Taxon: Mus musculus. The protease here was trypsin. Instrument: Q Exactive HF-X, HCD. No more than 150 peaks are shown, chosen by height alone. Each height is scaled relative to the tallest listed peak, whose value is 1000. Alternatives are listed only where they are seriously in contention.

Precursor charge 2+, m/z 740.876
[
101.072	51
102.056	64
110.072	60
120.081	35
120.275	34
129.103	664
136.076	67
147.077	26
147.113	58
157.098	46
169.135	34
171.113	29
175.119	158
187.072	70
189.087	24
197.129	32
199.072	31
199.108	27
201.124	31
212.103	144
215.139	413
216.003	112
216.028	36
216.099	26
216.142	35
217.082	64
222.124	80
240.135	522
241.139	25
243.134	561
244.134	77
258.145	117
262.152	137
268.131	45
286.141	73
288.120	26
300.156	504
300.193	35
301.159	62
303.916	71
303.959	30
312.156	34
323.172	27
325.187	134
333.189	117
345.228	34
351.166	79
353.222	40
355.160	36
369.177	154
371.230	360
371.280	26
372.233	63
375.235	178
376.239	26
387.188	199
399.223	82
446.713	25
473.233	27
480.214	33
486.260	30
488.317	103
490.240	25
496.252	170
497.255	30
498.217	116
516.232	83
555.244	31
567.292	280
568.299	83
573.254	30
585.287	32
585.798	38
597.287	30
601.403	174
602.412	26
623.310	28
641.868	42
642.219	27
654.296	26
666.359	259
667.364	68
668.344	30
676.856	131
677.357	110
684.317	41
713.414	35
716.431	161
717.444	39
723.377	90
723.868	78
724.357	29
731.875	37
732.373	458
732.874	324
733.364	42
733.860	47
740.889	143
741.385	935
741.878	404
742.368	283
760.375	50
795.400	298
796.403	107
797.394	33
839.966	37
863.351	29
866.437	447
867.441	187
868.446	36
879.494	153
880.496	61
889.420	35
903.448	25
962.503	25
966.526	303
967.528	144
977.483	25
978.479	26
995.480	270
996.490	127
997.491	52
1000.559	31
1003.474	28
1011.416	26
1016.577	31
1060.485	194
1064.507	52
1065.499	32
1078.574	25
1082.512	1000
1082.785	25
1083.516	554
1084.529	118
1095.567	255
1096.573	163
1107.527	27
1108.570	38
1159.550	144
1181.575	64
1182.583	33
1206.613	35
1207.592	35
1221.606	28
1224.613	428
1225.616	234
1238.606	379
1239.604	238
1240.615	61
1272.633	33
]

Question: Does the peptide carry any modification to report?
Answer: None.

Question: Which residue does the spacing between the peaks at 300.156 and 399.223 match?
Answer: Peak-to-peak difference 99.067; matches valine (V), residue mass 99.068.

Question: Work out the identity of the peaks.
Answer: 175.119 y1, 262.152 y2, 333.189 y3, 496.252 y4, 567.292 y5, 666.359 y6, 795.400 y7, 866.437 y8, 995.480 y9, 1082.512 y10, 1181.575 y11, 1238.606 y12, 243.134 b2, 300.156 b3, 399.223 b4, 486.260 b5, 1064.507 y10-H2O, 597.287 b6-H2O, 215.139 a2, 371.230 a4, 129.103 int. GV-CO, 157.098 int. GV, 171.113 int. VA, 187.072 int. EG, 189.087 int. SE-CO, 199.072 int. SE-H2O, 217.082 int. SE, 268.131 int. EGV-H2O, 286.141 int. EGV, 288.120 int. SEA, 387.188 int. VSEA, 102.056 E immonium, 136.076 Y immonium, 301.159 b3 iso1, 372.233 a4 iso1, 497.255 y4 iso1, 568.299 y5 iso1, 667.364 y6 iso1, 796.403 y7 iso1, 867.441 y8 iso1, 868.446 y8 iso2, 996.490 y9 iso1, 997.491 y9 iso2, 1083.516 y10 iso1, 1084.529 y10 iso2, 1182.583 y11 iso1, 1239.604 y12 iso1, 1240.615 y12 iso2

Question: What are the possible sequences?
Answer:
1. LEGVSEAEVAYASR 90%

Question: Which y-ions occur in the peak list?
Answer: y1, y2, y3, y4, y5, y6, y7, y8, y9, y10, y11 and y12.